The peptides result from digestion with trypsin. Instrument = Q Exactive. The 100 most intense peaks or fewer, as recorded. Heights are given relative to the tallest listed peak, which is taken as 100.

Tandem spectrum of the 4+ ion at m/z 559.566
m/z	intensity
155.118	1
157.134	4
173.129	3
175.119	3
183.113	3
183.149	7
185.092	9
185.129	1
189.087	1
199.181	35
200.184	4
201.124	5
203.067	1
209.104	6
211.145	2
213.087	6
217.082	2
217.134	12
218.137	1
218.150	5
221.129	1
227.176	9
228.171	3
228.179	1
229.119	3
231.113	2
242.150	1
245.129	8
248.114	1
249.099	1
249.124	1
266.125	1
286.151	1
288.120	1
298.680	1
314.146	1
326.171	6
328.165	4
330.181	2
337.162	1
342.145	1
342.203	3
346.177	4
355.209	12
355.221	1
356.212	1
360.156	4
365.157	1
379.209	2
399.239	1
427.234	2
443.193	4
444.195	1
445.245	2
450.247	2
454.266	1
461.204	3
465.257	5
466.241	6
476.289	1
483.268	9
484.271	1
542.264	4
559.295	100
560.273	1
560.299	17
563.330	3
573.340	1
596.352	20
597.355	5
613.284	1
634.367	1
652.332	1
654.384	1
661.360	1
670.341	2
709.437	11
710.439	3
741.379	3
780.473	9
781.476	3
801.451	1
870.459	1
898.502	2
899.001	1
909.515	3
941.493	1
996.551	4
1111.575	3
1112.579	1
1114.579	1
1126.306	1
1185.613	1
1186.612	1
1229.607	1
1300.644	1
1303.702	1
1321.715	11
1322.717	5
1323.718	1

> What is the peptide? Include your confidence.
{"ILDPFTVKPIDSEAIIQHAK": "99%"}

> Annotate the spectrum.
218.150 = y2 | 355.209 = y3 | 483.268 = y4 | 596.352 = y5 | 298.680 = y5++ | 709.437 = y6 | 355.221 = y6++ | 780.473 = y7 | 909.515 = y8 | 996.551 = y9 | 1111.575 = y10 | 1321.715 = y12 | 661.360 = y12++ | 227.176 = b2 | 342.203 = b3 | 201.124 = y2-NH3 | 465.257 = y4-H2O | 466.241 = y4-NH3 | 1303.702 = y12-H2O | 199.181 = a2 | 157.134 = internal AI-CO | 183.149 = internal PI-CO | 185.092 = internal DP-CO | 185.129 = internal AI | 189.087 = internal SE-CO | 203.067 = internal DS | 209.104 = internal HA | 211.145 = internal PI | 213.087 = internal DP | 217.082 = internal SE | 217.134 = internal PF-CO | 221.129 = internal FT-CO | 228.171 = internal VK | 229.119 = internal LD | 231.113 = internal FT-H2O | 242.150 = internal IQ | 245.129 = internal PF | 249.124 = internal FT | 266.125 = internal QH | 288.120 = internal SEA | 326.171 = internal LDP | 328.165 = internal PFT-H2O | 337.162 = internal QHA | 346.177 = internal PFT | 360.156 = internal DPF | 379.209 = internal IQH | 445.245 = internal PFTV | 450.247 = internal IQHA | 454.266 = internal KPID | 461.204 = internal DPFT | 476.289 = internal FTVK | 573.340 = internal PFTVK | 613.284 = internal PIDSEA | 200.184 = a2 13C | 218.137 = internal PF-CO 13C | 228.179 = b2 13C | 356.212 = y3 13C | 484.271 = y4 13C | 597.355 = y5 13C | 710.439 = y6 13C | 781.476 = y7 13C | 1112.579 = y10 13C | 1322.717 = y12 13C | 1323.718 = y12 13C2

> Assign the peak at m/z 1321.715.
m/z 1321.715 corresponds to y12, i.e. the last 12 residues (PIDSEAIIQHAK), charge 1+.